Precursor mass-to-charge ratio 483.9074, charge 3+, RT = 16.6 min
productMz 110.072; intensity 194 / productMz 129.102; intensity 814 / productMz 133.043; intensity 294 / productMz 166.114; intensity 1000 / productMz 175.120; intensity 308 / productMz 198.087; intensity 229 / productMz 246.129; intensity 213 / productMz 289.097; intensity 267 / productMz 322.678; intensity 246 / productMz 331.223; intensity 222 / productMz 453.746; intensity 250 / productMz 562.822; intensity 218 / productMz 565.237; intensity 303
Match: QDGKDYVPTDRR
Conf.: fairly confident
Alternatives: n/a
Formula: C60H96N20O22; Calculated monoisotopic mass: 1448.7008 Da; Error: -0.3 ppm; Intensity explained: 44%; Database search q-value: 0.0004; Residues the ladder does not order: Q1-D5, Y6-V7, P8-D10
Fragment ions:
- 166.114: y2(2+)
- 175.120: y1
- 322.678: y5(2+)
- 331.223: y2
- 453.746: y7(2+)

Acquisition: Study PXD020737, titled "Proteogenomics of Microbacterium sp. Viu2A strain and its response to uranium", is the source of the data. The origin of the sample is Microbacterium sp. Sample details: strain: Viu2A. Cleavage enzyme: trypsin. The instrument used was Q Exactive HF.